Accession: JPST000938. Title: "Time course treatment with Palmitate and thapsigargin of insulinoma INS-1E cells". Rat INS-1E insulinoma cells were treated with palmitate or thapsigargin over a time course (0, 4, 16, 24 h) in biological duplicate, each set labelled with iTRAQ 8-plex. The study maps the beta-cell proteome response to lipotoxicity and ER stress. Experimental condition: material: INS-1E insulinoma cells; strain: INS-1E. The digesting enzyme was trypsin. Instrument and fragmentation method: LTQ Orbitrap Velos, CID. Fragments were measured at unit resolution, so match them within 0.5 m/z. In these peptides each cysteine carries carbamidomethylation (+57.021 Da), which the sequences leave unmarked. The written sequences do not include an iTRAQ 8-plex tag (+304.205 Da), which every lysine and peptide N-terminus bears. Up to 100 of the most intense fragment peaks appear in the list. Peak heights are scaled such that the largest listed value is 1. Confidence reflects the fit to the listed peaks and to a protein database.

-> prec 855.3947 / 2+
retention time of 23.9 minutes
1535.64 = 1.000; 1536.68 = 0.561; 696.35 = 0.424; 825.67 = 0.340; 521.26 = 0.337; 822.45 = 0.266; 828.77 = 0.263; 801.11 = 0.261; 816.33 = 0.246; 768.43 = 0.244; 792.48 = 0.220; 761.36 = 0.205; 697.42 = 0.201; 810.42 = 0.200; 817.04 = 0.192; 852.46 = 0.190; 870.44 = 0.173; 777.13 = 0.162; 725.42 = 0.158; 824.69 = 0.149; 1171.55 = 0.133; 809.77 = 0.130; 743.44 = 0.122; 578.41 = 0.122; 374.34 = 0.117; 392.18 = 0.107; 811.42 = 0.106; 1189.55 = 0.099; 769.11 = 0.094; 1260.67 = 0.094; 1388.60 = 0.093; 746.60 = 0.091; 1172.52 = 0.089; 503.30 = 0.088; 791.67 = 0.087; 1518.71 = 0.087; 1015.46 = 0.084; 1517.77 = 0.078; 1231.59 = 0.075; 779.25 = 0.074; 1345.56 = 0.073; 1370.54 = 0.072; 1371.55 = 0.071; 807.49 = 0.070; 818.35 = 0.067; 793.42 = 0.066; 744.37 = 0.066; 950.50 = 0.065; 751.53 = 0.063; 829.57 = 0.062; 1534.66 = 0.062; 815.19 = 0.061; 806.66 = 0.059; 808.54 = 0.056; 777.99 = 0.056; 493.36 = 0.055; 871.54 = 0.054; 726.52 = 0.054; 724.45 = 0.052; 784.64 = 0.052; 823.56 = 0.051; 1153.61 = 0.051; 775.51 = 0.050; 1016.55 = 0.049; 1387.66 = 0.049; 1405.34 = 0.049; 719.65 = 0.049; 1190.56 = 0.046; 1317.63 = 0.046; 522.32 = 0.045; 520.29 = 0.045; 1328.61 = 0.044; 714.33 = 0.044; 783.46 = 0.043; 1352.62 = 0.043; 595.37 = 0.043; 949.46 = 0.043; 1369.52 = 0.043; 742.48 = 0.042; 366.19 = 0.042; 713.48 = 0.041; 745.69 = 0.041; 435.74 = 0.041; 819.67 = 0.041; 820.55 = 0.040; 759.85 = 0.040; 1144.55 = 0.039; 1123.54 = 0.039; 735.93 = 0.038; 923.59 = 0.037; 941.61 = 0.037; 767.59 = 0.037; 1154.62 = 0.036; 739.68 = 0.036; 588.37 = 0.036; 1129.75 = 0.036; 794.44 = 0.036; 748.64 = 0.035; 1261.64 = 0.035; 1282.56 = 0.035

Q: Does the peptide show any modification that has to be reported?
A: Negative.

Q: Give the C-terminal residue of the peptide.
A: R = arginine.

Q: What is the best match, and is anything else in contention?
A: {"SEGFDTYRCDR": 0.99}

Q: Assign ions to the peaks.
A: 392.18 is b1, 503.30 is b2-H2O, 521.26 is b2, 522.32 is b2 isotope, 578.41 is b3, 588.37 is y4-H2O, 725.42 is b4, 726.52 is b4 isotope, 768.43 is b10++, 822.45 is b5-H2O, 823.56 is b5-H2O isotope, 852.46 is y6-H2O, 870.44 is y6, 871.54 is y6 isotope, 923.59 is b6-H2O, 941.61 is b6, 1171.55 is y9-H2O, 1172.52 is y9-H2O isotope, 1189.55 is y9, 1190.56 is y9 isotope, 1260.67 is b8, 1261.64 is b8 isotope, 1517.77 is b10-H2O, 1518.71 is b10-NH3, 1535.64 is b10, 1536.68 is b10 isotope

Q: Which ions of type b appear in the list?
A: b1, b2, b3, b4, b6, b8 and b10.

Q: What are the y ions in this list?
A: y6 and y9.

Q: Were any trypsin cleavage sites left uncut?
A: Yes, 1: after R8.